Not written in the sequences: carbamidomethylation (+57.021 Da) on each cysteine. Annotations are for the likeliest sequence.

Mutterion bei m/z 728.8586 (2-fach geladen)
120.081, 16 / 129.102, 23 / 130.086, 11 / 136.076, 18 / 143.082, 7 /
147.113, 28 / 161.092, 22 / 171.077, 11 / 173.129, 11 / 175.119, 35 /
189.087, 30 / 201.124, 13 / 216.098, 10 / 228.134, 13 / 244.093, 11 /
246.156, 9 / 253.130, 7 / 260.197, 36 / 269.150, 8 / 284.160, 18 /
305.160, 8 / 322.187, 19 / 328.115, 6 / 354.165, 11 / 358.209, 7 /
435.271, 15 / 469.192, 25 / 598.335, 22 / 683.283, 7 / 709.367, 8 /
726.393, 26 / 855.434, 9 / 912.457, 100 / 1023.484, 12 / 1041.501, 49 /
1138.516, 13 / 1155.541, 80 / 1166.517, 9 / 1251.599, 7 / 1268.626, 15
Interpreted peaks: 120.08 [Imm-F] | 136.08 [Imm-Y] | 161.09 [a2] | 171.08 [b2-H2O] | 173.13 [internal SL-CO] | 175.12 [y1] | 189.09 [b2] | 201.12 [internal SL] | 216.10 [internal NE-CO] | 228.13 [internal LN] | 244.09 [internal NE] | 284.16 [b3-H2O] | 305.16 [y2-NH3] | 322.19 [y2] | 435.27 [y3] | 598.34 [y4] | 709.37 [y5-NH3] | 726.39 [y5] | 855.43 [y6] | 912.46 [y7] | 1023.48 [y8-H2O] | 1041.50 [y8] | 1138.52 [y9-NH3] | 1155.54 [y9] | 1251.60 [y10-NH3] | 1268.63 [y10]
Match: TSLNEGEQYLFR
Match confidence: 0.99
PTMs: none
Error: +2.2 ppm
Intensity explained: 75%
Cleavages seen: 10 of 11
Source protein: Titin (TTN, Q8WZ42)
Position in protein: 30624-30635
Species: Homo sapiens
Residues whose order the peaks leave open: T1-S2

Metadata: Material from Homo sapiens was analysed. Recorded for this sample: clinical group: histologically normal; time: adult; material: heart; extract: basic reversed-phase peptide fractionation; method: basic reversed-phase fractionation, LTQ Orbitrap Elite; fraction: 02. Fragmentation: HCD.